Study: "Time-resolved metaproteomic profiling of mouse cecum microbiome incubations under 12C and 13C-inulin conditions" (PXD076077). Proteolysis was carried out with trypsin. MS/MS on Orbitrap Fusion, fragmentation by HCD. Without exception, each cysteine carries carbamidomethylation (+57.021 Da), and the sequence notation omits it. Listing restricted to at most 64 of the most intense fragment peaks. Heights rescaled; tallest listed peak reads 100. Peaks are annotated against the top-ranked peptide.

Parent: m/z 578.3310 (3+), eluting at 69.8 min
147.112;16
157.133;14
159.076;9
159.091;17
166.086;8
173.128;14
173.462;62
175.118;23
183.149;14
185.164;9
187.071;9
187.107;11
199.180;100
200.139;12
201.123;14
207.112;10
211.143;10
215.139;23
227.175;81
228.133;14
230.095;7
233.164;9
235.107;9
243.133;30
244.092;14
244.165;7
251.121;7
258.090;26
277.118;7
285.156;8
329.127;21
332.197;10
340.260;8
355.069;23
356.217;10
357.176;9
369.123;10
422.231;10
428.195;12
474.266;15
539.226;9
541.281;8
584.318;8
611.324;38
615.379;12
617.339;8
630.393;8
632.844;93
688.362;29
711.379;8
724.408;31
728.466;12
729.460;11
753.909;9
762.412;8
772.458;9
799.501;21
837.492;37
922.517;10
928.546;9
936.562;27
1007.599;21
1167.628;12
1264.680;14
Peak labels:
175.118,y(1) +R
474.266,y(4) +AVE
611.324,y(5) +H
724.408,y(6) +I
837.492,y(7) +L
936.562,y(8) +V
1007.599,y(9) +A
1167.628,y(10) +C
584.318,y(10) 2+
1264.680,y(11) +P
632.844,y(11) 2+
753.909,y(13) 2+ +IE
227.175,b(2) +IL
340.260,b(3) +I
688.362,y(12)-H2O 2+
199.180,a(2)
215.139,internal-IE-CO
230.095,internal-PC-CO
243.133,internal-IE
258.090,internal-PC
329.127,internal-PCA
356.217,internal-LIE
428.195,internal-PCAV
541.281,internal-PCAVL
Ranking:
1. ILIEPCAVLIHAVER	0.99
Bonds covered: 11 of 14; Precursor neutral mass: 1731.971 Da; Stretches of unproven order: A12-E14